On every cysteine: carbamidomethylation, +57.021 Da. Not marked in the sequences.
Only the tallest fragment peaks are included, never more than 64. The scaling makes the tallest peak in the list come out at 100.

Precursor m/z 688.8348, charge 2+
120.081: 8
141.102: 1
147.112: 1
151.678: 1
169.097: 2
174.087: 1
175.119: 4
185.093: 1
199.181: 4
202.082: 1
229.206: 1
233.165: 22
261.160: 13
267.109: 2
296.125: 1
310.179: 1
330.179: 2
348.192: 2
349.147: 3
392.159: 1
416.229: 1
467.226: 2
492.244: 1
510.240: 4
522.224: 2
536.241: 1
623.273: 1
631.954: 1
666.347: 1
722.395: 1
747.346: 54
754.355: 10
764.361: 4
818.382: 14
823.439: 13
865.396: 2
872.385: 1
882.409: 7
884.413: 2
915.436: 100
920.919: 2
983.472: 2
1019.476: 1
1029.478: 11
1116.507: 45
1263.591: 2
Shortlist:
- IFSNPAPQSMER - almost certain
PTMs: none | Precursor mass error: -0.3 ppm | Share of listed intensity explained: 79% | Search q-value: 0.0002 | Neutral mass: 1375.655 Da
Fragment annotation: F immonium (120.081), internal-PA-CO (141.102), internal-PA (169.097), internal-SN-CO (174.087), y1 (175.119), internal-SN (202.082), a2 (233.165), b2 (261.160), b3-H2O (330.179), b3 (348.192), internal-FSN (349.147), y6 (747.346), y7 (818.382), y8 (915.436), y9 (1029.478), y10 (1116.507)

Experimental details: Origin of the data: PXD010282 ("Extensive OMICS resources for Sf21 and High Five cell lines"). Species in the dataset: Spodoptera frugiperda and Trichoplusia ni. Recorded for this sample: strain: High Five; material: cells; extract: tryptic peptides, high pH reversed-phase prefractionated; method: MaxQuant Andromeda peak list, HCD FTMS. Digestion of the proteins employed trypsin. Where isotope peaks gave a fragment's charge, it was converted to its singly charged m/z.